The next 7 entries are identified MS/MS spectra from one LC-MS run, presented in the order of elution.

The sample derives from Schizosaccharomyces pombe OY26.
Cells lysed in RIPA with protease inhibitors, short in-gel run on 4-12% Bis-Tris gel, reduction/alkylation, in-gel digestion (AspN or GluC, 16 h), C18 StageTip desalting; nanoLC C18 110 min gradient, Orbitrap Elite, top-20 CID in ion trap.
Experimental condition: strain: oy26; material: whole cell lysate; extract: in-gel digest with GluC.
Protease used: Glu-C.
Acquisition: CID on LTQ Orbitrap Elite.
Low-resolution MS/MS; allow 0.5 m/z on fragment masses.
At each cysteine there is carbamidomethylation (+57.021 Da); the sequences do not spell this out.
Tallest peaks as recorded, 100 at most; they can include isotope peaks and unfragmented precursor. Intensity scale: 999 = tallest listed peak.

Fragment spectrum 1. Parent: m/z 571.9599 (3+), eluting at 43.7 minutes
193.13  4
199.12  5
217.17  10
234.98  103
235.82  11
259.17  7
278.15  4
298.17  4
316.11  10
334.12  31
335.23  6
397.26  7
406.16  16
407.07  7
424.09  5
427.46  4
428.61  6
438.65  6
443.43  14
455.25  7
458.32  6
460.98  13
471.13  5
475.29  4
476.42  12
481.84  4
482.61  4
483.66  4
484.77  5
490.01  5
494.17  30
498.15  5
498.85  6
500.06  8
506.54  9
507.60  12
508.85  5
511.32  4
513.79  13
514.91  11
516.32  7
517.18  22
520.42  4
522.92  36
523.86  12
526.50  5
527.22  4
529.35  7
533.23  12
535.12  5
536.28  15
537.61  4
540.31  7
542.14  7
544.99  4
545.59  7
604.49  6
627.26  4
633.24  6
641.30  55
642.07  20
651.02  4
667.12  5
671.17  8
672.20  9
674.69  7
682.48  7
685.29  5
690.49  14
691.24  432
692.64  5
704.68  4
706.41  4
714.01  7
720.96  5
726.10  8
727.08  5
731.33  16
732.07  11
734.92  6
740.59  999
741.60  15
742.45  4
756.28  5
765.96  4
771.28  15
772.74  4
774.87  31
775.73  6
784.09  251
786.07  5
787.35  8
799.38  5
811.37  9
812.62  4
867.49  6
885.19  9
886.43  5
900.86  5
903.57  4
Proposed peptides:
* KKPAEEQPTSNAVVSE (probable, 90%)
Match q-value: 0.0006
Observed mass: 1712.858 Da
Stretches of unproven order: K1-A12
Peaks accounted for: [(234.98, "y2 +SE"), (334.12, "y3 +V"), (641.30, "b12 2+"), (691.24, "b13 2+ +V"), (740.59, "b14 2+ +V"), (494.17, "b14 3+"), (784.09, "b15 2+ +S"), (522.92, "b15 3+"), (774.87, "b15-H2O 2+")]

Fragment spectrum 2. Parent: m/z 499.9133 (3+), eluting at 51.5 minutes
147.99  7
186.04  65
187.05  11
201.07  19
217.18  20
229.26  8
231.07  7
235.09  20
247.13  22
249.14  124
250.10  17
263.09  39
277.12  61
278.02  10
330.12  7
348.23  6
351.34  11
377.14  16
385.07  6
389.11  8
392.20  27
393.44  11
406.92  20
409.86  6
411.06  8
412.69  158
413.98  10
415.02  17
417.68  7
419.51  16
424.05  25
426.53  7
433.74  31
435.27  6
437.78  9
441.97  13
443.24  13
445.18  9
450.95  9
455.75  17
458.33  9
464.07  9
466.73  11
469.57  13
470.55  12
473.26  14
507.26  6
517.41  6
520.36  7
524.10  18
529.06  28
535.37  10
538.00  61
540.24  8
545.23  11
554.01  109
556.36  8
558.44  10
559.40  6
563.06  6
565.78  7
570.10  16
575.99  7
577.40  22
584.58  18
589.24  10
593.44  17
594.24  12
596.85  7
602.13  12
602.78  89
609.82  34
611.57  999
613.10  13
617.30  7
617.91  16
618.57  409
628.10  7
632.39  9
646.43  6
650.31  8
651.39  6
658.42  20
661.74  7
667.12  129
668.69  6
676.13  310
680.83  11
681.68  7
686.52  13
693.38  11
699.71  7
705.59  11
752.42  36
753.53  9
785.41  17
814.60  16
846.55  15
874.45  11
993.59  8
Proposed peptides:
* FEDICQKTKTVE (confident, 99%)
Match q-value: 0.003
Observed mass: 1496.718 Da
Stretches of unproven order: F1-E2, I4-K7, T8-T10, V11-E12
Peaks accounted for: [(247.13, "y2 +VE"), (577.40, "y5 +TKT"), (554.01, "y9 2+"), (611.57, "y10 2+ +D"), (277.12, "b2 +FE"), (392.20, "b3 +D"), (249.14, "a2"), (602.78, "y10-NH3 2+ or y10-H2O 2+"), (667.12, "b11-H2O 2+ or y11-H2O 2+"), (676.13, "y11 2+ or b11 2+")]

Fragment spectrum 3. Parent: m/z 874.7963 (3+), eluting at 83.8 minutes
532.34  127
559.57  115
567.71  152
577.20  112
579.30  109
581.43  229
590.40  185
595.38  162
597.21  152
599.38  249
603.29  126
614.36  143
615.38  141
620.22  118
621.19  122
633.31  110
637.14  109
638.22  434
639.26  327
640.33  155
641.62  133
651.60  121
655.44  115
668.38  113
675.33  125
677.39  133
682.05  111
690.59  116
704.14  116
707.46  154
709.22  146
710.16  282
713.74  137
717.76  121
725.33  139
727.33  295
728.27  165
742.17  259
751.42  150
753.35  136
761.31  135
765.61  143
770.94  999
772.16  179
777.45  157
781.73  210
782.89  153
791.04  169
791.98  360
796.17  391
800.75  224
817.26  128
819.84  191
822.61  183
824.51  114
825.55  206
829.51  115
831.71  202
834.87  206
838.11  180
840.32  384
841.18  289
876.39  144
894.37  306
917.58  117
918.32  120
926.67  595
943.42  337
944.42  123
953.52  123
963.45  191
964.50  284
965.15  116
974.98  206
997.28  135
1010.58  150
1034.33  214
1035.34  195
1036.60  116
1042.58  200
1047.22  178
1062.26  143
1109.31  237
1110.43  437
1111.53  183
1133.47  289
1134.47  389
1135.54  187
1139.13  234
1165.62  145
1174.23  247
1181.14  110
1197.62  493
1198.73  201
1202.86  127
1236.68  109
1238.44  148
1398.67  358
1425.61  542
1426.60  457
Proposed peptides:
* LIAAGNEKLSTVPSAGAVATPAAGGAAGAE (probable, 90%)
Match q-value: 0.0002
Observed mass: 2621.367 Da
Stretches of unproven order: L1-V12, P13-A17, A19-T20, G24-A27
Peaks accounted for: [(532.34, "y7"), (603.29, "y8 +A"), (943.42, "y12"), (1425.61, "y18"), (1197.62, "b12"), (791.04, "b17 2+"), (840.32, "b18 2+ +V"), (926.67, "b20 2+ +AT"), (974.98, "b21 2+ +P"), (1010.58, "b22 2+ +A"), (1174.23, "b27 2+"), (1202.86, "b28 2+ +G"), (1238.44, "b29 2+ +A"), (944.42, "y12 isotope"), (1426.60, "y18 isotope")]

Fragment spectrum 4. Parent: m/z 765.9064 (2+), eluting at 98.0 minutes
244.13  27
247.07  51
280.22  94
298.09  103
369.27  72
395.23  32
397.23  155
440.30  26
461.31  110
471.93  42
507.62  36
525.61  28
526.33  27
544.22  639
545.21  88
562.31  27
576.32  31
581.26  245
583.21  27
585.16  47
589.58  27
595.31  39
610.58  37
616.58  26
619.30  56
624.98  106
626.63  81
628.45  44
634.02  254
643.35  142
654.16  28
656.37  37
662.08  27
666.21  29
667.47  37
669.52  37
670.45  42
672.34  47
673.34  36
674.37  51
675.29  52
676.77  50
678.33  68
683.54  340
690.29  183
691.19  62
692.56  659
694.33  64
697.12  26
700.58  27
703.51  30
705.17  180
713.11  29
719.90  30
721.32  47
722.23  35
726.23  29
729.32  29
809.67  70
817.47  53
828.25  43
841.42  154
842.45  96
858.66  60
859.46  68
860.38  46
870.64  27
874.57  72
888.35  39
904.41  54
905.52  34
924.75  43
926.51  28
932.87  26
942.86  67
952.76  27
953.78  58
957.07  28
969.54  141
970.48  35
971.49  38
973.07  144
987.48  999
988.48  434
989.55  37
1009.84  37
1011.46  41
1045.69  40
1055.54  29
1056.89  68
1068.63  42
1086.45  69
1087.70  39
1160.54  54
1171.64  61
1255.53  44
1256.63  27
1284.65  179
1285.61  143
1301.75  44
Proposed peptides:
* KTPFTDPSIPSLVE (confident, 99%)
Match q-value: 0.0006
Observed mass: 1529.798 Da
Stretches of unproven order: K1-D6, P7-I9, P10-S11
Peaks accounted for: [(247.07, "y2 +VE"), (544.22, "y5 +PSL"), (841.42, "y8 +PSI"), (690.29, "b6"), (987.48, "b9 +PSI"), (1171.64, "b11 +PS"), (1284.65, "b12 +L"), (692.56, "b13 2+ +V"), (526.33, "y5-H2O"), (672.34, "b6-H2O"), (969.54, "b9-H2O"), (683.54, "b13-H2O 2+"), (545.21, "y5 isotope"), (691.19, "b6 isotope"), (842.45, "y8 isotope"), (988.48, "b9 isotope"), (1285.61, "b12 isotope")]

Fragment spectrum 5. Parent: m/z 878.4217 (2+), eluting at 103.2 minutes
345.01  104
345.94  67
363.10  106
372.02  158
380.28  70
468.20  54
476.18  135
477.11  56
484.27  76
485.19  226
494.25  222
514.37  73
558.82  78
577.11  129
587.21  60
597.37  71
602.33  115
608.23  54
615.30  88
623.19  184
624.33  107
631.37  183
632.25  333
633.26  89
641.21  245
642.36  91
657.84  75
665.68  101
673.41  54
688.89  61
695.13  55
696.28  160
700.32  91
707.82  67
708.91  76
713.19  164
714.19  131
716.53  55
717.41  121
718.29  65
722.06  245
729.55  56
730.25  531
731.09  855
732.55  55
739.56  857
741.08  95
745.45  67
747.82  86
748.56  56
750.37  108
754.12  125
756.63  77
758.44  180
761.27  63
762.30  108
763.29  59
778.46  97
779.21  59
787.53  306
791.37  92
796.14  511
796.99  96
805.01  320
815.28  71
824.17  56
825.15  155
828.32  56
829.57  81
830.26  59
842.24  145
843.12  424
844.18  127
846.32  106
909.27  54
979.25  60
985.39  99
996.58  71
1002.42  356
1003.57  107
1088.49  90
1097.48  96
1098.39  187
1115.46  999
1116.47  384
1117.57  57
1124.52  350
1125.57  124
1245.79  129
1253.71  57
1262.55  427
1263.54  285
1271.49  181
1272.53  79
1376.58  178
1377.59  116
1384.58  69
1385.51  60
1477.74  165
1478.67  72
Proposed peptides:
* DQQLFKNQIFNTME (confident, 99%)
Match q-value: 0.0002
Observed mass: 1754.829 Da
Stretches of unproven order: D1-Q3, K6-Q8
Peaks accounted for: [(494.25, "y4"), (641.21, "y5 +F"), (1124.52, "y9"), (1271.49, "y10 +F"), (1384.58, "y11 +L"), (372.02, "b3 +DQQ"), (485.19, "b4 +L"), (632.25, "b5 +F"), (1002.42, "b8 +KNQ"), (1115.46, "b9 +I"), (1262.55, "b10 +F"), (1376.58, "b11 +N"), (1477.74, "b12 +T"), (739.56, "b12 2+"), (805.01, "b13 2+ +M"), (363.10, "y3-NH3"), (476.18, "y4-H2O"), (623.19, "y5-H2O"), (468.20, "b4-NH3"), (615.30, "b5-NH3"), (985.39, "b8-NH3"), (1097.48, "b9-H2O"), (633.26, "b5 isotope"), (642.36, "y5 isotope"), (1003.57, "b8 isotope"), (1116.47, "b9 isotope"), (1125.57, "y9 isotope"), (1263.54, "b10 isotope"), (1272.53, "y10 isotope"), (1377.59, "b11 isotope"), (1385.51, "y11 isotope"), (1478.67, "b12 isotope")]

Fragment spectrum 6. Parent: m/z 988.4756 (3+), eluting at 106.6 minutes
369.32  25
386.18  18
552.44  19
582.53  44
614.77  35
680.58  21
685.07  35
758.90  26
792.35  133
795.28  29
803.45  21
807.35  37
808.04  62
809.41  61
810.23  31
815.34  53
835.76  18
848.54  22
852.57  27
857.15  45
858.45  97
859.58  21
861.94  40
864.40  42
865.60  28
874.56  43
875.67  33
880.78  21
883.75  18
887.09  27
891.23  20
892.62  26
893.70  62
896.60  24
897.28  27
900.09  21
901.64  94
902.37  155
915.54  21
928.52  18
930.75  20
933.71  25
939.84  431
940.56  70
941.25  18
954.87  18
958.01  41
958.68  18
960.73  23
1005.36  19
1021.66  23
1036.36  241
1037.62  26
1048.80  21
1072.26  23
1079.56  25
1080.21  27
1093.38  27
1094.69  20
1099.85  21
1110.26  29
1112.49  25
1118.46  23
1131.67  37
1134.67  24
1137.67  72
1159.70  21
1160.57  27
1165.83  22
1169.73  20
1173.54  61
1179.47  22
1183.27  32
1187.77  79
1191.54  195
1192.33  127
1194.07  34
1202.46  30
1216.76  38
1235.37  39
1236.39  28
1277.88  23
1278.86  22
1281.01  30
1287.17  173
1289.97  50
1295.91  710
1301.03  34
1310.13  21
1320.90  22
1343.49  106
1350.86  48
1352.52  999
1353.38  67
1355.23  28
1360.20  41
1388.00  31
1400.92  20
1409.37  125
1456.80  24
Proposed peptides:
* AQGEPVPVEQVTHLQDDVQSDTSEIIE (probable, 90%)
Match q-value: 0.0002
Observed mass: 2962.405 Da
Stretches of unproven order: A1-E4, P5-V6, P7-V11, T12-Q19, S20-E24, I26-E27
Peaks accounted for: [(915.54, "y16 2+"), (1191.54, "y21 2+"), (386.18, "b4"), (1134.67, "b11"), (1036.36, "b19 2+"), (1295.91, "b24 2+"), (1352.52, "b25 2+ +I"), (1343.49, "b25-H2O 2+ or b25-NH3 2+")]

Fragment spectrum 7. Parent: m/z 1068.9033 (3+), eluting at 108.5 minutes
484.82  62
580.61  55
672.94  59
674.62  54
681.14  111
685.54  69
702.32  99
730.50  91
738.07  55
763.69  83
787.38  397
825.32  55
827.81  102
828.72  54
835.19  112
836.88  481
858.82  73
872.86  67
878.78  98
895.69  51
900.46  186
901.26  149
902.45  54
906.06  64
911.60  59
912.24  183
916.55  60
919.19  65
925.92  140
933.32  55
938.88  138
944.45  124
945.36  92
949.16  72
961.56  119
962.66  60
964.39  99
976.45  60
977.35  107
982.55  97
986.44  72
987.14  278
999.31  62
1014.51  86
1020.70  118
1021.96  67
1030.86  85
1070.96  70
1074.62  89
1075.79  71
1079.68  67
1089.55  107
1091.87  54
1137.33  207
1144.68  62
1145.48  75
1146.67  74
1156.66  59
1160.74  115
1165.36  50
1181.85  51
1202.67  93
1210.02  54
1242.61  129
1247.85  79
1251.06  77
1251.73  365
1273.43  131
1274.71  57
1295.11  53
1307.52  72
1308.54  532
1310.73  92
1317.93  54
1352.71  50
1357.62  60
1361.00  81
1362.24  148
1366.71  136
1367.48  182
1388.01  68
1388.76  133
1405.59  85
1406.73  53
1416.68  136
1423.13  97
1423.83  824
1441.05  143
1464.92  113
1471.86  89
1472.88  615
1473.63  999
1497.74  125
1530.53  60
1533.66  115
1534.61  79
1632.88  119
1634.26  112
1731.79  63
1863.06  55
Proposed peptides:
* IVISAPHSGVLKSLAVVQGDSVNGGDLCAVLE (confident, 99%)
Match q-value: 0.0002
Observed mass: 3203.688 Da
Stretches of unproven order: I1-A5, P6-V10, S13-L14, G19-V22, G25-A29, L31-E32
Peaks accounted for: [(933.32, "y9"), (1405.59, "y14"), (1533.66, "y15 +Q"), (1632.88, "y16 +V"), (1731.79, "y17 +V"), (1361.00, "y27 2+"), (961.56, "b10"), (1074.62, "b11 +L"), (1202.67, "b12 +K"), (702.32, "b14 2+ +SL"), (1473.63, "b15 +A"), (836.88, "b17 2+ +VV"), (900.46, "b18 2+ +Q"), (1079.68, "b22 2+"), (1165.36, "b24 2+ +NG"), (1423.13, "b29 2+"), (1472.88, "b30 2+ +V"), (982.55, "b30 3+"), (787.38, "b16 2+ or b8-H2O"), (962.66, "b10 isotope"), (1075.79, "b11 isotope"), (1406.73, "y14 isotope"), (1534.61, "y15 isotope")]